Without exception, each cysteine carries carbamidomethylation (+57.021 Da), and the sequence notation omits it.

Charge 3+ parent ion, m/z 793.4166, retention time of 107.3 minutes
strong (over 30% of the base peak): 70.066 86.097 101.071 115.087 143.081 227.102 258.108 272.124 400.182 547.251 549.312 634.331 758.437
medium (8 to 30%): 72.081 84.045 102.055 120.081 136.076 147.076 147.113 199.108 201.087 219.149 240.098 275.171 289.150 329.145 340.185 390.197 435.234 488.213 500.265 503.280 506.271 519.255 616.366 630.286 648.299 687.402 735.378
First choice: AAEQFTPSHLAQPEIAALIDGAK, 0.99
PTMs: none
Precursor error: +0.1 ppm
Backbone bonds with an ion: 13 of 22
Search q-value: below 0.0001
Protein's organism: Cryptococcus neoformans
Order not shown by the fragments: P7-Q12, P13-I15, G21-A22
Matched peaks:
mz,ion
70.066,imm P
84.045,imm E-H2O
86.097,imm L/I
101.071,imm Q
102.055,imm E
115.087,a2+
120.081,imm F
143.081,b2+
147.113,y1+
199.108,internal TP
201.087,internal AE
227.102,internal PE
240.098,internal EQ-H2O
258.108,internal EQ
272.124,b3+
275.171,y3+
329.145,internal AEQ
340.185,internal PEI
390.197,y4+
400.182,b4+
435.234,internal PSHL
503.280,y5+
506.271,internal PSHLA
519.255,a5+
547.251,b5+
549.312,y11++
616.366,y6+
630.286,b6-H2O+
634.331,internal PSHLAQ
648.299,b6+
687.402,y7+
758.437,y8+

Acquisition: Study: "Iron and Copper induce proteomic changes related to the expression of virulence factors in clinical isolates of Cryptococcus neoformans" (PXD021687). The sample was obtained from Cryptococcus neoformans VNI. Experimental condition: strain: clinical isolate 2807 (VNI); material: cytoplasmic protein extract of yeast cells; medium: minimal medium. The digest was prepared with trypsin. Instrument for these spectra: Q Exactive HF.